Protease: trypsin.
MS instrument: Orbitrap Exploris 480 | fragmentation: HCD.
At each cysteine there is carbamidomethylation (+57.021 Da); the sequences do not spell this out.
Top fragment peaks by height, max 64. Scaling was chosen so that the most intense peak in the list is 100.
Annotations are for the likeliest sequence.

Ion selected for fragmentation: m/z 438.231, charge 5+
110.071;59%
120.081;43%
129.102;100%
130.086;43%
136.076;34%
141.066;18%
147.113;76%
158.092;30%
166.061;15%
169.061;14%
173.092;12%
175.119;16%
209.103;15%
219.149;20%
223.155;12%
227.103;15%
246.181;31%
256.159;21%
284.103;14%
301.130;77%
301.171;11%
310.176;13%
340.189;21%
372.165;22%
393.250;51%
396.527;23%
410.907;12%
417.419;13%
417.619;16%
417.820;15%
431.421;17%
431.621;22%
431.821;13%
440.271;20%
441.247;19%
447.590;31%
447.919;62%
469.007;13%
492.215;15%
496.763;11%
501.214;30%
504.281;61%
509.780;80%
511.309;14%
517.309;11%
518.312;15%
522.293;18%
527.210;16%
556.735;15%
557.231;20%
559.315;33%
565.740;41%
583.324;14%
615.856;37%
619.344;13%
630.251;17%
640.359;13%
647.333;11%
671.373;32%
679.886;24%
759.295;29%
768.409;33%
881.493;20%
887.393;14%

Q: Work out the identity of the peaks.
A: 147.113 y1+ +K | 440.271 y3+ +HR | 511.309 y4+ +A | 256.159 y4++ | 768.409 y6+ +QE | 881.493 y7+ +I | 441.247 y7++ | 509.780 y8++ +H | 340.189 y8+++ | 559.315 y9++ +V | 615.856 y10++ +L | 410.907 y10+++ | 679.886 y11++ +Q | 129.102 y1-H2O+ | 130.086 y1-NH3+ | 671.373 y11-NH3++ | 169.061 b2-NH3+ | 158.092 a2+ | 110.071 H immonium

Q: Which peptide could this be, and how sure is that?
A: NAEGKDDVQLVHIQEAHRK, probability 99%
Likely interfering peptide: YHAEEEKNEPEFVK [z=4] - 246.181 y2+ | 301.130 b2+ | 372.165 b3+ | 393.250 y3+ | 522.293 y4+ | 619.344 y5+ | 630.251 b5+ | 759.295 b6+ | 887.393 b7+